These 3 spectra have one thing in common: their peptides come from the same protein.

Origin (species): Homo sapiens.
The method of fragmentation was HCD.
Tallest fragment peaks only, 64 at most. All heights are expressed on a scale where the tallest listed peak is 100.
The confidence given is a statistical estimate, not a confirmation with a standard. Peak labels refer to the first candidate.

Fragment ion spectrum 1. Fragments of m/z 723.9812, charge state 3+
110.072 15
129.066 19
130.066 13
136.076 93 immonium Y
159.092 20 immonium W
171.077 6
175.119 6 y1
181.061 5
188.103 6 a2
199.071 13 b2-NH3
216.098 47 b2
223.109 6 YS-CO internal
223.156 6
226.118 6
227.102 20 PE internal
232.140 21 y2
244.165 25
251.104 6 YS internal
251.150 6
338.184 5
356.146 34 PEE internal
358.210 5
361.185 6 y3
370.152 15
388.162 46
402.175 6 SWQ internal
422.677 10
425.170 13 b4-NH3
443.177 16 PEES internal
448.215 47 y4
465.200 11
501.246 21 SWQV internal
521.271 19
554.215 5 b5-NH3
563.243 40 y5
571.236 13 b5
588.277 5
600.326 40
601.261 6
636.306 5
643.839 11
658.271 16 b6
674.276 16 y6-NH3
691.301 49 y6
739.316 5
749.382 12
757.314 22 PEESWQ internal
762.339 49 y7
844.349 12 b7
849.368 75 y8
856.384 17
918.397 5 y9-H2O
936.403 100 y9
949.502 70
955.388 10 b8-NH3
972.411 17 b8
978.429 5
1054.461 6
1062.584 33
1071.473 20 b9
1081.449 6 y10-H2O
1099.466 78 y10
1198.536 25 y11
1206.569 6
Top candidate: TNPEESWQVYSSAQDSEGR
Probability: 0.99
Could also be: none

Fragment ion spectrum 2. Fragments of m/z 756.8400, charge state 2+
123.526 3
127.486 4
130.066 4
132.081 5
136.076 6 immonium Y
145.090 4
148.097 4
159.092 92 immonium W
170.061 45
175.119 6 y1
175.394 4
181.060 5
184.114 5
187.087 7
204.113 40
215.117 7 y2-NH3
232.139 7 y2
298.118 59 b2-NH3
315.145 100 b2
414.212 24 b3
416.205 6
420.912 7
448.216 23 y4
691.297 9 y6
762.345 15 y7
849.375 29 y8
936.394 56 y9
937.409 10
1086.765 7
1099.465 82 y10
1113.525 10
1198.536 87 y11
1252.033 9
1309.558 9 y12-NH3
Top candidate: WQVYSSAQDSEGR
Probability: 0.99
Could also be: none

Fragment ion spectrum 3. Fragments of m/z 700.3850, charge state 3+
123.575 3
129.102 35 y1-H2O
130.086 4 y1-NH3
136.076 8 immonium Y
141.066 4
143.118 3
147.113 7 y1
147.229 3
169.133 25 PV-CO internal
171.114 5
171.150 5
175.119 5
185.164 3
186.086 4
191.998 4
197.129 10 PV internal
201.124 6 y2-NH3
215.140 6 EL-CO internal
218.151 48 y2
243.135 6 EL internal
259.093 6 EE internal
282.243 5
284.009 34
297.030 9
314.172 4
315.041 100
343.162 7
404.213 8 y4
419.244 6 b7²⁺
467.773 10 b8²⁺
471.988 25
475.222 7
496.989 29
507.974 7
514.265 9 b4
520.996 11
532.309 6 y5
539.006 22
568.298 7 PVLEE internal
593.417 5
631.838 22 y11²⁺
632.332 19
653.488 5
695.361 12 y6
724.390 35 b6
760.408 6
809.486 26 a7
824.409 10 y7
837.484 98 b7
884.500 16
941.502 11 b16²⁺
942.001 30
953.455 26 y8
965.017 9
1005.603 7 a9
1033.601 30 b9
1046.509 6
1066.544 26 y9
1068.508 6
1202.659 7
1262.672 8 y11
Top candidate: DELRPLIPVLEEYKADAK
Probability: 0.99
Could also be: none

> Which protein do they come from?
Noelin (OLFM1, Q99784).

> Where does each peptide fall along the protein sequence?
TNPEESWQVYSSAQDSEGR (54-72), WQVYSSAQDSEGR (60-72), DELRPLIPVLEEYKADAK (159-176).

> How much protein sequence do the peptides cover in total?
Of the 485 residues in the protein, the peptides cover 37, or 8%.